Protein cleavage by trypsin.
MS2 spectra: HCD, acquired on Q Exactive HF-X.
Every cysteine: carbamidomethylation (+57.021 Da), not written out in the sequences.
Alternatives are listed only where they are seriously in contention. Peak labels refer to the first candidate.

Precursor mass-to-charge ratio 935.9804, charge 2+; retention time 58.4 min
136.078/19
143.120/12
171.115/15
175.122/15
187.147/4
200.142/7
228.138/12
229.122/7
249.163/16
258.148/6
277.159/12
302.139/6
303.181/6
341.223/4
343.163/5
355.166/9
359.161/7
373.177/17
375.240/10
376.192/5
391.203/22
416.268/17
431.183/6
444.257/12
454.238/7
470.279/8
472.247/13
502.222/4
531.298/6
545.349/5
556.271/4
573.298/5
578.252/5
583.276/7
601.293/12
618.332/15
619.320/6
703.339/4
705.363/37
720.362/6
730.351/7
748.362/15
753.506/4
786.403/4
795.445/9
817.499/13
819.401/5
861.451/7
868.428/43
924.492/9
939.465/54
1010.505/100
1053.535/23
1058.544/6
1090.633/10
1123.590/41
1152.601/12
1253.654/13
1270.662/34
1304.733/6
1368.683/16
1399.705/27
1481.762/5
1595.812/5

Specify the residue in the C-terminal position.
Arginine, R.

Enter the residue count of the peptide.
17 residues in total.

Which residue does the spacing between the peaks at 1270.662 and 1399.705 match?
Spacing 129.043 -> glutamate (E), residue mass 129.043.

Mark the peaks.
136.078 imm. Y, 143.120 a2, 171.115 b2, 175.122 y1, 229.122 internal VE, 258.148 b3, 302.139 internal SDV, 303.181 y2, 355.166 b4-H2O, 373.177 b4, 376.192 internal VEF, 416.268 y3, 431.183 internal SDVE, 454.238 b5-H2O, 472.247 b5, 531.298 y4, 573.298 a6, 583.276 b6-H2O, 601.293 b6, 618.332 y5, 705.363 y6, 720.362 a7, 730.351 b7-H2O, 748.362 b7, 861.451 b8, 868.428 y7, 939.465 y8, 1010.505 y9, 1123.590 y10, 1270.662 y11, 1399.705 y12, 1481.762 y13-NH3

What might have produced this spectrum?
GLSDVEFIAAYSSDLQR
How sure: 99%
Alternatives: none in contention
Looks chimeric with: LLNNLDVSSVPTLM(ox)VIK, charge 2, m/z 936.54; its peaks: 341.223 b3, 817.499 y7, 1090.633 y10, 1304.733 y12